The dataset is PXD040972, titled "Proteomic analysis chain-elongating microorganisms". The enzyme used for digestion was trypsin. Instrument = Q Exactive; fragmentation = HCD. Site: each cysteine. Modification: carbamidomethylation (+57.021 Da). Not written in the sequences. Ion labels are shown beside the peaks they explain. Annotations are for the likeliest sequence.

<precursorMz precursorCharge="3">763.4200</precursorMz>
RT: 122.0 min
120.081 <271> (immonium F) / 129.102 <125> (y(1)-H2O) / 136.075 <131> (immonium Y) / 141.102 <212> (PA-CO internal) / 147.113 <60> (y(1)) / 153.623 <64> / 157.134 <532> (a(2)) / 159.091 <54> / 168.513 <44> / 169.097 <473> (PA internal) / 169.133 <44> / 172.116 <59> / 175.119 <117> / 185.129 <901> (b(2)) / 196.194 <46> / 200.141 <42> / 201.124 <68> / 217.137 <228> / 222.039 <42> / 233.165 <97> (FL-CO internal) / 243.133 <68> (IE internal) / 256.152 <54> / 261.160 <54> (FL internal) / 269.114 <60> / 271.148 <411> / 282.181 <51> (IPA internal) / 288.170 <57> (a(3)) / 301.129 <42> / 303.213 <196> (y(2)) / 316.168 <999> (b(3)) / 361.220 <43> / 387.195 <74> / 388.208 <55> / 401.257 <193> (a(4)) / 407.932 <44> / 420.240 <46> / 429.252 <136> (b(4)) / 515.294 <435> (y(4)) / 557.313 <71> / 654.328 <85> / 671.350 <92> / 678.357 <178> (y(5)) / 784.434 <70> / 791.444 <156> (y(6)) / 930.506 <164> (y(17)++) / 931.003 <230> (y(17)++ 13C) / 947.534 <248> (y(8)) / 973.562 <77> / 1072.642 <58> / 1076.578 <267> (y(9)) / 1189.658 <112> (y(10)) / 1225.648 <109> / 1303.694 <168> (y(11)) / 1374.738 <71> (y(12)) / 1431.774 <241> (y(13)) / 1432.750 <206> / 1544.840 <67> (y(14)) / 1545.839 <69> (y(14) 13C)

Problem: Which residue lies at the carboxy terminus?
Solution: Lysine (K).

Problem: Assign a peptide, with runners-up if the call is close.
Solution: ALMIPAFLGANIEGVLYPDRK
Probability: 99%
Alternatives: none close

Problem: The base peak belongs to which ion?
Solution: Ion: b(3). m/z: 316.168. Corresponds to the first 3 residues (ALM), charge 1+.

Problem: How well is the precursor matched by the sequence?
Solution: Against the calculated m/z of 763.4206, the error is -0.7 ppm.